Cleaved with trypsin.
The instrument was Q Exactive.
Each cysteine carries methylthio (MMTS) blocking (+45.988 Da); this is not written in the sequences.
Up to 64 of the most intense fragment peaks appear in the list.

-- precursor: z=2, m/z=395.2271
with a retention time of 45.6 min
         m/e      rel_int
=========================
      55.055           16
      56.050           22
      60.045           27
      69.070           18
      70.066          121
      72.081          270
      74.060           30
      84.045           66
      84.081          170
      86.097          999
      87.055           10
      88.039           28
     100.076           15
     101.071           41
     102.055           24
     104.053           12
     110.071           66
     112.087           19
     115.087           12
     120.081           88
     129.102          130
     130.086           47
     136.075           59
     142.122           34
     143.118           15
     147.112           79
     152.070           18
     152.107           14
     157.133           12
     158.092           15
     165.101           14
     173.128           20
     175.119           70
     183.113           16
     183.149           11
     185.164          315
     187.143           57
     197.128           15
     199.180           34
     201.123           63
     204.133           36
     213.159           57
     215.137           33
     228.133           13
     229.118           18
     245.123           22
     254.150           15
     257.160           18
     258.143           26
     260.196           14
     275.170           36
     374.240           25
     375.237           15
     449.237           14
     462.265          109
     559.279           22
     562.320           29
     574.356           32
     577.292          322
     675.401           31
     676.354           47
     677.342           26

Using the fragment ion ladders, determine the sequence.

The 2+ precursor ion, m/z 395.2271, has neutral mass 788.440 Da.

y-ion ladder, read starting at the C-terminus, from H2O plus a proton (19.018):
y1 175.119: +156.101 = R
y3 375.237: +200.118 = a gap that fits L/I + S, or T + V (order open)
y4 462.265: +87.028 = S
y5 577.292: +115.027 = D
y6 676.354: +99.062 = V
Subtract the last y ion from the whole peptide (MH+): 113.09 = L/I

That gives LVDS<gap 200.118>R; these steps do not settle the rest. L is written for L/I.

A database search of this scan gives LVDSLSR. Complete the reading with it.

LS weighs 200.116, for the gap of 200.118.
The whole peptide comes to 788.439 Da, against 788.440 measured.

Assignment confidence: firm, 99%
Ion assignments: 60.045 -> imm S, 72.081 -> imm V, 86.097 -> imm L/I, 88.039 -> imm D, 112.087 -> imm R-NH3, 158.092 -> y1-NH3, 173.128 -> internal-SL-CO, 175.119 -> y1, 183.113 -> internal-SL-H2O, 185.164 -> a2, 201.123 -> internal-SL, 213.159 -> b2, 245.123 -> y2-NH3, 375.237 -> y3, 462.265 -> y4, 559.279 -> y5-H2O, 577.292 -> y5, 676.354 -> y6
Likely co-fragmented peptide: LDLSSAGK, 2+, precursor 395.72. Ions: 147.112 -> y1, 204.133 -> y2, 229.118 -> b2, 275.170 -> y3, 449.237 -> y5, 562.320 -> y6, 677.342 -> y7